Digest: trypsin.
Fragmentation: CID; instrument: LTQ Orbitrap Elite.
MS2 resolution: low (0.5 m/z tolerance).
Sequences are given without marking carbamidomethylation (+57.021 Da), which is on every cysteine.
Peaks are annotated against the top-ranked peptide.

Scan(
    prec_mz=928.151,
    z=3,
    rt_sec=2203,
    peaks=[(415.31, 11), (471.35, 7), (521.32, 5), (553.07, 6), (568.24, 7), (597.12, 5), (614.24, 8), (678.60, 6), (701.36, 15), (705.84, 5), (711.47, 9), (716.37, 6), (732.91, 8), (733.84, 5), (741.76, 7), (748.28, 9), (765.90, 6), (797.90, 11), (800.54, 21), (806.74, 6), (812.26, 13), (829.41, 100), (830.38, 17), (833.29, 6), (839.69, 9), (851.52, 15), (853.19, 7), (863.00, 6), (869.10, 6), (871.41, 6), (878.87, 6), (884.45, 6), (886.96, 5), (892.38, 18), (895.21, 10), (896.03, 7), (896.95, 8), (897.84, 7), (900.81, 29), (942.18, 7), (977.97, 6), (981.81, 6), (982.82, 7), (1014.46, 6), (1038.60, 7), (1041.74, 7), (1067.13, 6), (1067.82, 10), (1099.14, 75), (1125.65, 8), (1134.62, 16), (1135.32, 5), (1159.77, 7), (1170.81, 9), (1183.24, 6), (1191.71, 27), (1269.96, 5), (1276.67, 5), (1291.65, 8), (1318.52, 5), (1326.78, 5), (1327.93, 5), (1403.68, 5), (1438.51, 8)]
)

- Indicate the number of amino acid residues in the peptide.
  The peptide has 26 residues.

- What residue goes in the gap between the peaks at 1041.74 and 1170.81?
  Gap 129.07: glutamate (E), residue mass 129.04.

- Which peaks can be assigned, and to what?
  471.35 is y4, 829.41 is y7, 415.31 is y7(2+), 1041.74 is y9, 1170.81 is y10, 1269.96 is y11, 1326.78 is y12, 1099.14 is y20(2+), 1134.62 is y21(2+), 1191.71 is y22(2+), 851.52 is y24(3+), 1125.65 is y21-H2O(2+), 1291.65 is b13-H2O, 797.90 is b16-H2O(2+), 830.38 is y7 iso1

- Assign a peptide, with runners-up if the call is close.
  * ETGINAPHTAGM(+15.99)LFGVELVPFNRPAK (confidence 0.99)

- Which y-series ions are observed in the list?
  y4, y7, y9, y10, y11, y12, y20, y21, y22 and y24.

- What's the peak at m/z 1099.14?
  The peak at m/z 1099.14 belongs to y20(2+), i.e. the last 20 residues (PHTAGMLFGVELVPFNRPAK), charge 2+.